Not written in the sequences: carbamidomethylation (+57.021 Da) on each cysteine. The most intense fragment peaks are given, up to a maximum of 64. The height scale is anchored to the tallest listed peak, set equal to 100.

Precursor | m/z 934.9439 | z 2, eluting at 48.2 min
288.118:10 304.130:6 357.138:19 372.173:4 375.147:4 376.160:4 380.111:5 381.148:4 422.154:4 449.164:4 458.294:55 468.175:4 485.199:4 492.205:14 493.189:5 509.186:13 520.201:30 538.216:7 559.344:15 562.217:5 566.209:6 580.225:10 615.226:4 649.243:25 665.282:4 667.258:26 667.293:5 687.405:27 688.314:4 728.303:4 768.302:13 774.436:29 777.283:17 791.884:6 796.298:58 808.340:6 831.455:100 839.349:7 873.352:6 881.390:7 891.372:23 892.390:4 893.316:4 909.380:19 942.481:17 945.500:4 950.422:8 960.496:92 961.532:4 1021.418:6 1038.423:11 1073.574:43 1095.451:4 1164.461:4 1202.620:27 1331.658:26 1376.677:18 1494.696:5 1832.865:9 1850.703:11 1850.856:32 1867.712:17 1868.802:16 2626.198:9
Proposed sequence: TDASYEEIQGSQTPTLK isolated at M+1 - high
Modifications: none
Matched intensity: 51%
Bond coverage: 11 of 16
Neutral mass: 1867.873 Da (M+1 peak)
Explained peaks: [(288.118, "b3"), (357.138, "b4-18"), (372.173, "internal-EEI"), (375.147, "b4"), (422.154, "internal-YEE"), (458.294, "y4"), (509.186, "internal-SYEE"), (520.201, "b5-18"), (538.216, "b5"), (559.344, "y5"), (649.243, "b6-18"), (667.258, "b6"), (687.405, "y6"), (768.302, "a7"), (774.436, "y7"), (796.298, "b7"), (831.455, "y8"), (881.390, "a8"), (891.372, "b8-18"), (909.380, "b8"), (942.481, "y9-17"), (1164.461, "b11-17")]

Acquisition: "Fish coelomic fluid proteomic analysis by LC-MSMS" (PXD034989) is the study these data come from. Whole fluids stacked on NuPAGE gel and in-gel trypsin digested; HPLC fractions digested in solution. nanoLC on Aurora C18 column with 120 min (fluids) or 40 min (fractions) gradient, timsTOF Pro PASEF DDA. enzyme=trypsin. MS/MS acquired on timsTOF Pro.